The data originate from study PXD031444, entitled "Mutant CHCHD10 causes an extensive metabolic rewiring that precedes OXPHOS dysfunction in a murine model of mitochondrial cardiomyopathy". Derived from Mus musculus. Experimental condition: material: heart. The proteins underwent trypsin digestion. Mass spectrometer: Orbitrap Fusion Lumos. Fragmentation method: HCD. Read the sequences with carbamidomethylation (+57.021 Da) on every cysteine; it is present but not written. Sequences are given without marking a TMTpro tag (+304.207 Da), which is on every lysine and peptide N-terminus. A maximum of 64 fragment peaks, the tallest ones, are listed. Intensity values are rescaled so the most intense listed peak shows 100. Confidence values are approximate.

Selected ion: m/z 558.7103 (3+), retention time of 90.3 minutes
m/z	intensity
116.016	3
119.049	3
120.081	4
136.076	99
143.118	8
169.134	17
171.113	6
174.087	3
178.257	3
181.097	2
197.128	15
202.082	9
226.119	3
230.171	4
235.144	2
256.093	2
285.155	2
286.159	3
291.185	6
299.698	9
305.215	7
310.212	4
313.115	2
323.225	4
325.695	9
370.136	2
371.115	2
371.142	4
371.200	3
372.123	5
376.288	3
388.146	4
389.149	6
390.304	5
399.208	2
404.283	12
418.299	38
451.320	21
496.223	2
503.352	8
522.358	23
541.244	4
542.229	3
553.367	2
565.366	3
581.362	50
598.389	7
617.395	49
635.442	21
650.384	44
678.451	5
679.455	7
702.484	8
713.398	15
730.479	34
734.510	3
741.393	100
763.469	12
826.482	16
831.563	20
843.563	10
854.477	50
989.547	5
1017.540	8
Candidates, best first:
1) VVNIIPVIAK (prob. 99%)
Monoisotopic mass: 1673.1101 Da
Cleavages seen: 9 of 9
Protein match: Neuronal-specific septin-3 (Septin3, Q9Z1S5)
Organism: Mus musculus
Residues whose order the peaks leave open: none
Labelled peaks: 451.320 y1, 522.358 y2, 635.442 y3, 734.510 y4, 831.563 y5, 404.283 b1, 503.352 b2, 617.395 b3, 730.479 b4, 843.563 b5, 376.288 a1, 702.484 a4, 310.212 internal IPV, 305.215 cleaved tag